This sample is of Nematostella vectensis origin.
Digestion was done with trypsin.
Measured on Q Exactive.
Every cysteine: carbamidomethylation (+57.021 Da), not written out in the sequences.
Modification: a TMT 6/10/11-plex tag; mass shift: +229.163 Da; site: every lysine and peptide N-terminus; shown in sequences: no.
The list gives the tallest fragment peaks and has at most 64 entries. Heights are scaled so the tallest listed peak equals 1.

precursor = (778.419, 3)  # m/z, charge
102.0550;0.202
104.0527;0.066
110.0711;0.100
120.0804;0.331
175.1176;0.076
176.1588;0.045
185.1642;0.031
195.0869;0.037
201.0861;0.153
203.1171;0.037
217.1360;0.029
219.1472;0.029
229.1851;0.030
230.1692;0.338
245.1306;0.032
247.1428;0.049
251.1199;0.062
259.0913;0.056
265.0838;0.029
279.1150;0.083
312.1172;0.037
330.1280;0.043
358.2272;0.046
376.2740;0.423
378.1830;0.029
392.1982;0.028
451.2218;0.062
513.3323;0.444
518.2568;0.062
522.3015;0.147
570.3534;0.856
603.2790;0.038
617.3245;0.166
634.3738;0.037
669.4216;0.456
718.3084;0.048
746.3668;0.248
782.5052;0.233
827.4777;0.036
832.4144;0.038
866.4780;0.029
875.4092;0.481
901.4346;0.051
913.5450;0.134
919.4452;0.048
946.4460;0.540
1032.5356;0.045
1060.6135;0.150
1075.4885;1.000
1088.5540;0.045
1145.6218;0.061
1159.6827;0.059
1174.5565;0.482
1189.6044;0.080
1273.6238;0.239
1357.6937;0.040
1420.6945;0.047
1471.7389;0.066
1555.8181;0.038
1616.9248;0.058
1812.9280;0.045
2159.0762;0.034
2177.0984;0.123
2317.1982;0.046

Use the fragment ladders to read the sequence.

The precursor is at m/z 778.419, its charge is 3+, and its neutral mass is 2332.235 Da.

y series | from C-terminus | start H2O + H+ (19.018):
y1 376.2740: +357.2562 = K(+229.16)
y2 513.3323: +137.0583 = H
y3 570.3534: +57.0211 = G
y4 669.4216: +99.0682 = V
y5 782.5052: +113.0836 = L/I
y6 913.5450: +131.0398 = M
y7 1060.6135: +147.0685 = F
y8 1159.6827: +99.0692 = V
Beyond the last y ion, up to the whole peptide (MH+): 1173.56 = a stretch of undetermined residues

Starting from a proton (1.007), the b series reads from the N-terminus:
b1 358.2272: +357.2199 = Q with the terminal +229.16
b2 518.2568: +160.0296 = C(+57.02)
b3 617.3245: +99.0677 = V
b4 746.3668: +129.0423 = E
b5 875.4092: +129.0424 = E
b6 946.4460: +71.0368 = A
b7 1075.4885: +129.0425 = E
b8 1174.5565: +99.0680 = V
b9 1273.6238: +99.0673 = V
b10 1420.6945: +147.0707 = F

We match the spectrum to QCVEEAEVVFMLVGHK, calculated mass 2332.233 Da. These steps cannot tell L from I.

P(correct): 0.99
Fragment matches:
y1: 376.2740
y2: 513.3323
y3: 570.3534
y4: 669.4216
y5: 782.5052
y6: 913.5450
y7: 1060.6135
y8: 1159.6827
b1: 358.2272
b2: 518.2568
b3: 617.3245
b4: 746.3668
b5: 875.4092
b6: 946.4460
b7: 1075.4885
b8: 1174.5565
b9: 1273.6238
b10: 1420.6945
y7-NH3++: 522.3015
int. GH: 195.0869
int. EA: 201.0861
int. ML-CO: 217.1360
int. VF-CO: 219.1472
int. ML: 245.1306
int. VF: 247.1428
int. FM-CO: 251.1199
int. EE: 259.0913
int. FM: 279.1150
int. EEA-H2O: 312.1172
int. EEA: 330.1280
int. VFM: 378.1830
int. FML: 392.1982
Imm-E: 102.0550
Imm-M: 104.0527
Imm-H: 110.0711
Imm-F: 120.0804
cleaved tag: 230.1692